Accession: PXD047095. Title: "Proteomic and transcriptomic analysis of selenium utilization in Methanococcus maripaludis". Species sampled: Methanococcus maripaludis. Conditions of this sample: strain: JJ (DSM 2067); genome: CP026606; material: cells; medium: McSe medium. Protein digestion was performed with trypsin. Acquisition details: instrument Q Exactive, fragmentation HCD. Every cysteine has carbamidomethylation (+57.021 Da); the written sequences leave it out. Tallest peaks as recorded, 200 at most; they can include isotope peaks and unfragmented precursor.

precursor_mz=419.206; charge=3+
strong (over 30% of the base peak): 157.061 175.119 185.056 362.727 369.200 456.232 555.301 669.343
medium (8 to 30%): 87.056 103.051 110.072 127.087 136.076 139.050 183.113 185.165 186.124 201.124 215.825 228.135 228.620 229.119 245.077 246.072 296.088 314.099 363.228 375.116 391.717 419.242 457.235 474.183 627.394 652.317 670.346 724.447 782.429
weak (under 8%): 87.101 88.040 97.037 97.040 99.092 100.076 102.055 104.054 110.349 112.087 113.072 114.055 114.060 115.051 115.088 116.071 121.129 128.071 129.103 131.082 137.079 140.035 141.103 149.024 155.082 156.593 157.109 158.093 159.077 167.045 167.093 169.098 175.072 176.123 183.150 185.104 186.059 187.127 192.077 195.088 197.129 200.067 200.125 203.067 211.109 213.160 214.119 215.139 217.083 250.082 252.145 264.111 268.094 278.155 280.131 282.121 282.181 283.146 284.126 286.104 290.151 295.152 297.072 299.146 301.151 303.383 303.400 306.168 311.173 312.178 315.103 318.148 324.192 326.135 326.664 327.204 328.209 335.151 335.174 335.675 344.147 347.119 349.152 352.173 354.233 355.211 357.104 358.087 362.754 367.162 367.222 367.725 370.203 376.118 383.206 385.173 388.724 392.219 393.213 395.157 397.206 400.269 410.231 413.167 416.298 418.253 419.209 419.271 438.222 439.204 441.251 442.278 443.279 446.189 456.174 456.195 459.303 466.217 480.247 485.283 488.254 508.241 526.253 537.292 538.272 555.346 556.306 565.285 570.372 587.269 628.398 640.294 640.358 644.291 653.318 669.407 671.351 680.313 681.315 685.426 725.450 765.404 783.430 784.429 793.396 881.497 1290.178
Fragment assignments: 175.119 y1 +R, 312.178 y2 +H, 156.593 y2++, 369.200 y3 +G, 185.104 y3++, 456.232 y4 +S, 228.620 y4++, 555.301 y5 +V, 278.155 y5++, 669.343 y6 +N, 335.174 y6++, 782.429 y7 +L, 391.717 y7++, 881.497 y8 +V, 441.251 y8++, 246.072 b2 +[Carbamyl]-SD, 375.116 b3 +E, 474.183 b4 +V, 587.269 b5 +L, 157.109 y1-H2O, 158.093 y1-NH3, 295.152 y2-NH3, 352.173 y3-NH3, 438.222 y4-H2O, 439.204 y4-NH3, 537.292 y5-H2O, 538.272 y5-NH3, 652.317 y6-NH3, 326.664 y6-NH3++, 765.404 y7-NH3, 383.206 y7-NH3++, 357.104 b3-H2O, 456.174 b4-H2O, 103.051 a1, 347.119 a3, 446.189 a4, 419.209 parent+++, 167.093 GH-CO internal, 185.165 VL-CO internal, 186.124 NV-CO internal, 195.088 GH internal, 201.124 EV-CO internal, 211.109 EV-H2O internal, 213.160 VL internal, 214.119 NV internal, 217.083 DE-CO internal, 228.135 LN internal, 229.119 EV internal, 245.077 DE internal, 264.111 SGH-H2O internal, 282.121 SGH internal, 301.151 NVS internal, 326.135 DEV-H2O internal, 327.204 VLN internal, 344.147 DEV internal, 87.056 immonium N, 88.040 immonium D, 102.055 immonium E, 110.072 immonium H, 112.087 immonium R-NH3, 104.054 a1 isotope, 176.123 y1 isotope, 187.127 NV-CO internal isotope, 328.209 VLN internal isotope, 335.675 y6++ isotope, 370.203 y3 isotope, 376.118 b3 isotope, 392.219 y7++ isotope, 457.235 y4 isotope, 556.306 y5 isotope, 653.318 y6-NH3 isotope, 670.346 y6 isotope, 671.351 y6 2nd isotope, 783.430 y7 isotope, 784.429 y7 2nd isotope
Best candidate: [Carbamyl]-SDEVLNVSGHR
Probability correct: 85%
Theoretical neutral mass: 1254.5953 Da; Share of listed intensity explained: 55%; Cleavages seen: 9 of 10; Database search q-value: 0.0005; Observed mass: 1254.596 Da; Residues the ladder does not order: S1-D2